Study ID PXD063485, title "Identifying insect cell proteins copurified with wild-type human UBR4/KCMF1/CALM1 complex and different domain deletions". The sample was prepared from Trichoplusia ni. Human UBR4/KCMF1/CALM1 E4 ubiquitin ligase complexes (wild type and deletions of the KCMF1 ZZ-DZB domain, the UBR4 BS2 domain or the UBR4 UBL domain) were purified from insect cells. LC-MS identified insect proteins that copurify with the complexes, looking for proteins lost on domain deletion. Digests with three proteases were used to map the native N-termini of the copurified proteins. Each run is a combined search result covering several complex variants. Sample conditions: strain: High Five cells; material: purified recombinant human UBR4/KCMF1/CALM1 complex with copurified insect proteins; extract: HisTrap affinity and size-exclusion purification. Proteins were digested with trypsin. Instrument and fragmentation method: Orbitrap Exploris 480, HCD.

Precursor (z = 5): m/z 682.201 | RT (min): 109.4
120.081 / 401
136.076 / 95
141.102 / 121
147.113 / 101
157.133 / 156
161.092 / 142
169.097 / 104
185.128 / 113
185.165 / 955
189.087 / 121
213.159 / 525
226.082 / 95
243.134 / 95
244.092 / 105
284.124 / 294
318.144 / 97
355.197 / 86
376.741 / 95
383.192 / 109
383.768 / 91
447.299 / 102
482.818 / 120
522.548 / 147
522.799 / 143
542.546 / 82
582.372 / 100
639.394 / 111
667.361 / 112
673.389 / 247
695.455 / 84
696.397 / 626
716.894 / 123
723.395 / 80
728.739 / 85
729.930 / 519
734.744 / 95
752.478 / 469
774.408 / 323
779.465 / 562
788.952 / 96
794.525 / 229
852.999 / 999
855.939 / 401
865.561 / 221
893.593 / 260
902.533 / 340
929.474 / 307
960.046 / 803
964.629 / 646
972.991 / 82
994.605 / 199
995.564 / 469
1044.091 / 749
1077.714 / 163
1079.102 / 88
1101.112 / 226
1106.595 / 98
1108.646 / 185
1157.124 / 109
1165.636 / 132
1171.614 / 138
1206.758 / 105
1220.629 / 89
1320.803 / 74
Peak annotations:
147.11 → y1
673.39 → y12++
729.93 → y13++
779.47 → y14++
853.00 → y15++
902.53 → y16++
960.05 → y17++
995.56 → y18++
1044.09 → y19++
696.40 → y19+++
1101.11 → y20++
1165.64 → y21++
213.16 → b2
695.46 → b7
794.53 → b8
893.59 → b9
447.30 → b9++
964.63 → b10
482.82 → b10++
1077.71 → b11
1206.76 → b12
1320.80 → b13
1157.12 → y21-NH3++
185.17 → a2
141.10 → int. PA-CO
157.13 → int. LA-CO
169.10 → int. PA
185.13 → int. LA
226.08 → int. EN-H2O
243.13 → int. IE
244.09 → int. EN
284.12 → int. PAD
383.19 → int. PADV
120.08 → imm F
Candidate: LVLAARAVVAIENPADVFVISSRPFGQRAVLK (0.99)
Theoretical neutral mass: 3405.9613 Da | Organism: Trichoplusia ni | Observed mass: 3405.969 Da